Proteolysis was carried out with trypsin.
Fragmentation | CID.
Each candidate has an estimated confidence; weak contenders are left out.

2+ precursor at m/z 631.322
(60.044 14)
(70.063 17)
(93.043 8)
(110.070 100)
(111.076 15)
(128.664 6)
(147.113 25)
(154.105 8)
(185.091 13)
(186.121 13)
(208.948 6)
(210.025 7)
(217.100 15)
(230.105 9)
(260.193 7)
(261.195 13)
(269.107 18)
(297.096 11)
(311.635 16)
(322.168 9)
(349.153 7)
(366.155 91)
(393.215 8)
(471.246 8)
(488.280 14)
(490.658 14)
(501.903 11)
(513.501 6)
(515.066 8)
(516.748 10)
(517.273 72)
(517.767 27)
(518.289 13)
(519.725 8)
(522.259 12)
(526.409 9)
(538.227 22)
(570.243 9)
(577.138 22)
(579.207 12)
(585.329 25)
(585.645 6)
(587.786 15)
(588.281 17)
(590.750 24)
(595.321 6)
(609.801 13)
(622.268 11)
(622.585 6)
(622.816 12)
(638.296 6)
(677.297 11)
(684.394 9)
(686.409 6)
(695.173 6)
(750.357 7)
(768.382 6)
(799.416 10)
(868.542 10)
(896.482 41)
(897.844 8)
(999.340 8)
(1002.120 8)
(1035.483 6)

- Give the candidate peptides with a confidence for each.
  PMHPDVPGGNLK, high

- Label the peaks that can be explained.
  y1 at 147.113 | y2 at 260.193 | y5 at 488.280 | y6 at 585.329 | y7 at 684.394 | y8 at 799.416 | y9 at 896.482 | y10++ at 517.273 | b3 at 366.155 | b6 at 677.297 | y5-NH3 at 471.246 | prec-NH3++ at 622.816 | Imm-P at 70.063 | Imm-H at 110.070

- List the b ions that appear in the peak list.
  b3 and b6.

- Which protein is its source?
  Small ribosomal subunit protein eS6 (rps6E, I3R5R7), residues 62 to 73.

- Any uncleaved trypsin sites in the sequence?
  No missed cleavages.

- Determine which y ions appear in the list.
  y1, y2, y5, y6, y7, y8, y9 and y10.